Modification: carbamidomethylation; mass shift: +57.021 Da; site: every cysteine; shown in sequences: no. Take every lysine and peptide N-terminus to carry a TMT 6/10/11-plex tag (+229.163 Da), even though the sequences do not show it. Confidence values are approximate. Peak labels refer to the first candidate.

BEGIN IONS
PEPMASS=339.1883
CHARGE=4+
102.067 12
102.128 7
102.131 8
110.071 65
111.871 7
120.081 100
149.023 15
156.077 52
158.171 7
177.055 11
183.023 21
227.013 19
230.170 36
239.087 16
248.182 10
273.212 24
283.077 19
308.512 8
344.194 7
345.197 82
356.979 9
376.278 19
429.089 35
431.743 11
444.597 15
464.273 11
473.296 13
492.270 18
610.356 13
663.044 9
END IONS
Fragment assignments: 120.081 imm. F | 345.197 b(1) | 110.071 imm. H | 156.077 y(1) | 230.170 intact tag | 492.270 b(2) | 464.273 a(2) | 431.743 y(5)²⁺
Rank 1: DFPDKHH
Assignment confidence: 0.85
Runners-up: something unlisted, 0.15
Modifications: only the fixed ones; Chemical formula: C56[13C]8H94N14[15N]2O16; Calculated monoisotopic mass: 1352.7243 Da; Mass error: -0.1 ppm; Explained intensity: 55%; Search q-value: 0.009; Taxon: Rattus norvegicus; Precursor neutral mass: 1352.724 Da; Order not fixed by the main ion series: P3-H6

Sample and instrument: In terms of species, the sample is from Rattus norvegicus. Recorded for this sample: strain: INS-1E; material: cell lysate; medium: Krebs-Ringer bicarbonate HEPES buffer; multiplexed conditions: high glucose 16.7 mM and low glucose 2.5 mM at 5, 30 and 60 min. Enzyme used for proteolysis: trypsin. Measurements were performed with LTQ Orbitrap Elite as the instrument.